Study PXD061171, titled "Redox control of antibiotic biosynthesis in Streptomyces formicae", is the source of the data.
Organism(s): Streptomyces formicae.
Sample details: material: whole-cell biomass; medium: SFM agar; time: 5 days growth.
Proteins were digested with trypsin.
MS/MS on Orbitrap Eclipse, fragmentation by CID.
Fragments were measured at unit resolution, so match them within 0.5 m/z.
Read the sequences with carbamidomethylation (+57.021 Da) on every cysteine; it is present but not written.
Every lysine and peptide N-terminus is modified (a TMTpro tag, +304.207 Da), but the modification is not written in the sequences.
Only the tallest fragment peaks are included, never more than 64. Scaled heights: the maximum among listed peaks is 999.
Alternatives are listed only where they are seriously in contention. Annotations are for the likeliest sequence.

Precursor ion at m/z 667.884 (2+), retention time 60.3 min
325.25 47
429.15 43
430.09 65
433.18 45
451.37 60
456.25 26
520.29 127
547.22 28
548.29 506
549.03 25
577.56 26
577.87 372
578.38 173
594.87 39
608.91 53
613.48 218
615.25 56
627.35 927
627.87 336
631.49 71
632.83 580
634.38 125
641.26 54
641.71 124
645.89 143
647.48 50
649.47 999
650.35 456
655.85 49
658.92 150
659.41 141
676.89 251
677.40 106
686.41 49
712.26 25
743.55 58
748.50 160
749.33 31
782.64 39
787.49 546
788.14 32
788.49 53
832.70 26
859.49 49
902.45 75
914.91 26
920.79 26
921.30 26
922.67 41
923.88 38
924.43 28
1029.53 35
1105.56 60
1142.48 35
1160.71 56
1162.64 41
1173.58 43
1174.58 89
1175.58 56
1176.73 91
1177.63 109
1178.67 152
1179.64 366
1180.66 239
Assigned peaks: y6 (686.41) | y7 (787.49) | y8 (902.45) | b1 (433.18) | b2 (548.29) | b3 (649.47) | b5 (859.49) | b8 (1160.71) | b3-H2O (631.49) | b7-H2O (1029.53) | a2 (520.29) | prec-H2O²⁺ (658.92) | b3+i (650.35)
Call: QDTPLSTLR (prob. 98%)
Modified residues: only the fixed ones; Monoisotopic mass: 1333.7526 Da; Explained intensity: 34%; Cleavages seen: 5 of 8; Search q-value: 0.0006; Neutral mass: 1333.753 Da